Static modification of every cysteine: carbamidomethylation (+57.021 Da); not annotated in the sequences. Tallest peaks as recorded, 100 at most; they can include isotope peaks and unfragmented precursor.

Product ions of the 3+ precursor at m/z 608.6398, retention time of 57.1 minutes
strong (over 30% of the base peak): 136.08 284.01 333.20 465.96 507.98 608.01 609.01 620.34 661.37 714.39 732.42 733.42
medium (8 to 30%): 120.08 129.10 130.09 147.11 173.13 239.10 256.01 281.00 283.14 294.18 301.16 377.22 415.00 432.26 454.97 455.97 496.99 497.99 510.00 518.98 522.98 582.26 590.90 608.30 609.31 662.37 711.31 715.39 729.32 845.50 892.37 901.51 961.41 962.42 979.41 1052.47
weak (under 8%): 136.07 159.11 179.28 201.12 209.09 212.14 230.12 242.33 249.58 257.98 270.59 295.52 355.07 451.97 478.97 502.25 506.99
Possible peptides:
1. EPLMEEYSIATQVWK, probability 0.99
Theoretical neutral mass: 1822.8811 Da | Error: +9.0 ppm | Intensity explained: 47% | Observed mass: 1822.898 Da
Fragment ions: y1-H2O at 129.10 | y1-NH3 at 130.09 | imm Y at 136.08 | y1 at 147.11 | SI-CO internal at 173.13 | SI internal at 201.12 | b2-H2O at 209.09 | TQ internal at 230.12 | ATQ-H2O internal at 283.14 | ATQ internal at 301.16 | y2 at 333.20 | y3 at 432.26 | b5-H2O at 582.26 | y5 at 661.37 | y5 isotope at 662.37 | b6-H2O at 711.31 | y6-H2O at 714.39 | y6-H2O isotope at 715.39 | b6 at 729.32 | y6 at 732.42 | y6 isotope at 733.42 | y7 at 845.50 | b7 at 892.37 | b8-H2O at 961.41 | b8 at 979.41

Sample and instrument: Sample from Homo sapiens. Proteins were proteolysed with trypsin. The data were collected using HCD fragmentation.